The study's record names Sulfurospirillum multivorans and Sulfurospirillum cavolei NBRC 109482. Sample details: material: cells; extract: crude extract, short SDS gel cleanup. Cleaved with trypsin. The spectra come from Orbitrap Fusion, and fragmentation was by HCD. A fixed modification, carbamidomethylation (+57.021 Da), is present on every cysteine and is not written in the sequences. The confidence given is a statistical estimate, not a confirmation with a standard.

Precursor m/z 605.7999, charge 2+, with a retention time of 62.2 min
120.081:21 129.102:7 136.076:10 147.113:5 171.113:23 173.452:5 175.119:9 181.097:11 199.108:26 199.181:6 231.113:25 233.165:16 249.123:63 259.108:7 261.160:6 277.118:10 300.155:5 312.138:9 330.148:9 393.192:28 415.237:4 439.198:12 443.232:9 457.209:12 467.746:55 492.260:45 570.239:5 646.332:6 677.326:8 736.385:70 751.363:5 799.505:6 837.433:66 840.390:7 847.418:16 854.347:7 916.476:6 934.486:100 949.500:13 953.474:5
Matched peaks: y8 934.49; y6 736.39; y7 837.43; a2 249.12; y8^2 467.75; y4 492.26; y3 393.19; int(PT) 199.11; int(PT-CO) 171.11; immonium F 120.08; b4-H2O 457.21; int(PT-H2O) 181.10; b2 277.12; y1 175.12; int(PTM) 330.15; int(PTML) 443.23; int(PTM-H2O) 312.14; b2-H2O 259.11; y8-H2O 916.48
Leading candidate: EFPTMLVSMR
P(correct): 0.99
PTMs: none
Elemental formula: C53H87N13O15S2
Bonds covered: 6 of 9
Protein's organism: Sulfurospirillum multivorans